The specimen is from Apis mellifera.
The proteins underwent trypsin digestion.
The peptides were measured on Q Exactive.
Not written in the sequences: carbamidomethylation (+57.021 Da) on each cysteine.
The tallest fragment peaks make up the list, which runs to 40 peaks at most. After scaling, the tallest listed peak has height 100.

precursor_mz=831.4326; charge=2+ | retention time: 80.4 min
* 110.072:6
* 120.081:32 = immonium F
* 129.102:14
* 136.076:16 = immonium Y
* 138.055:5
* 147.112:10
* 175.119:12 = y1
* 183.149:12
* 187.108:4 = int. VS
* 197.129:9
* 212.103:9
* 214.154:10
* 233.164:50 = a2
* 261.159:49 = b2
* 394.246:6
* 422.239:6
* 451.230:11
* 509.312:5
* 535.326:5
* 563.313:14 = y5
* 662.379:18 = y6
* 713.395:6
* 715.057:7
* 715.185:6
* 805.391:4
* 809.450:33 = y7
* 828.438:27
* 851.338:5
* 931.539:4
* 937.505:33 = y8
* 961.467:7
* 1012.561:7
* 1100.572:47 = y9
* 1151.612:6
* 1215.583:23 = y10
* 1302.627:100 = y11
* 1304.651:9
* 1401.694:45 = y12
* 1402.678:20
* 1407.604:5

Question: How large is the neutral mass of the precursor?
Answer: The value is 1660.851 Da, the product of (m/z − 1.00728) and 2.

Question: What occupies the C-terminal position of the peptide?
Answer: R, arginine.

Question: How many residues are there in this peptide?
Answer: 14 residues.

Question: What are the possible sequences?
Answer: IFVSDYQFVSSITR
Certainty: near certain
Alternatives: n/a
Looks chimeric with: LPPNIIAIPDVVEAAK (2+, m/z 830.49): 147.112 = y1 | 422.239 = b4 | 535.326 = b5 | 828.438 = y8 | 1012.561 = y10